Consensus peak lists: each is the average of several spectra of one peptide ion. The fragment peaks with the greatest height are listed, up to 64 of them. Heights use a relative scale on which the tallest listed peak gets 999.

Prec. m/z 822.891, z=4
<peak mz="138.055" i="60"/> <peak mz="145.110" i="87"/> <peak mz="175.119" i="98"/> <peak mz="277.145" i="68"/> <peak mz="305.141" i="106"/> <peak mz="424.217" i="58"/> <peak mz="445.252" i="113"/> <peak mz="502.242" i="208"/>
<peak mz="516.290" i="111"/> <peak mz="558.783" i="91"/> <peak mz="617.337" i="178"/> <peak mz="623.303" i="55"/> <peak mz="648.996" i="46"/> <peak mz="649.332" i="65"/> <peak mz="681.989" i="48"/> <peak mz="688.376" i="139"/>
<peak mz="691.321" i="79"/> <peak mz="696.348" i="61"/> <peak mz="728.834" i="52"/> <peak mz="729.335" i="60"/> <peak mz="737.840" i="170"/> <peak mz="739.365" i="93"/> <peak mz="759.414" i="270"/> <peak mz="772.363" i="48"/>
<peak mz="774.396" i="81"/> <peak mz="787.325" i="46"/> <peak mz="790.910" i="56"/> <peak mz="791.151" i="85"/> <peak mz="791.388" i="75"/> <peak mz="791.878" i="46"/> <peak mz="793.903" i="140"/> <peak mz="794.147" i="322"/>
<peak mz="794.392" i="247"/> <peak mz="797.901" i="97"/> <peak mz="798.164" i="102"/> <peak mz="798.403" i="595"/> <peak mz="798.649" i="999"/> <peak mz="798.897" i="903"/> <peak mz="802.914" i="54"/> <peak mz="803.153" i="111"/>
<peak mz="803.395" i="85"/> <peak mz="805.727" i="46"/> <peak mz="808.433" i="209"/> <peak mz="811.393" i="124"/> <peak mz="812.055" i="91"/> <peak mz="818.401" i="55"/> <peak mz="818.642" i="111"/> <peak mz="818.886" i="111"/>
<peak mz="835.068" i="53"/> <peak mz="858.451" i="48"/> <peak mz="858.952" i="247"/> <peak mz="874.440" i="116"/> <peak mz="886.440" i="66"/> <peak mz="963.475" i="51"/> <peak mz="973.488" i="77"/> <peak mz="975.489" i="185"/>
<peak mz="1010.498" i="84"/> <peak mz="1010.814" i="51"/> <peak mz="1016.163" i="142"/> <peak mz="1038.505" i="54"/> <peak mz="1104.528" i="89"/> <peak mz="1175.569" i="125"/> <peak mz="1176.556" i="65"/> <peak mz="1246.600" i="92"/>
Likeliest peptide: [+144.1021]-C[+57.0215]TLGDRSS[+79.9663]LENDTPK[+144.1021]AAETDAATAGVNR (confidence 55%); or [+144.1021]-C[+57.0215]TLGDRS[+79.9663]SLENDTPK[+144.1021]AAETDAATAGVNR (confidence 40%)
These differ only in where the modification sits.
Source protein: Raftlin (Rftn1, Q6A0D4); Location: 192-219; Taxon: Mus musculus
Assignments for the first candidate: 798.649 = prec-H3PO4++++ isotope; 798.897 = prec-H3PO4++++ 2nd isotope; 798.403 = prec-H3PO4++++; 759.414 = y8; 858.952 = y16++; 808.433 = y15++; 502.242 = b8-H3PO4++; 975.489 = y10; 617.337 = y6; 737.840 = b12-H3PO4++; 688.376 = y7; 1175.569 = y12; 874.440 = y9; 445.252 = y4; 516.290 = y5; 818.642 = prec-NH3++++; 818.886 = prec-NH3++++ isotope; 305.141 = b1; 175.119 = y1; 1246.600 = y13; 558.783 = b9-H3PO4++; 1104.528 = y11; 145.110 = whole tag; 691.321 = b5; 973.488 = y18++; 277.145 = a1; 649.332 = y18+++; 1176.556 = y12 isotope; 424.217 = b6++; 818.401 = prec-H2O++++; 623.303 = b10-H3PO4++

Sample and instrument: Sample organism: Mus musculus. Fragmentation type: HCD.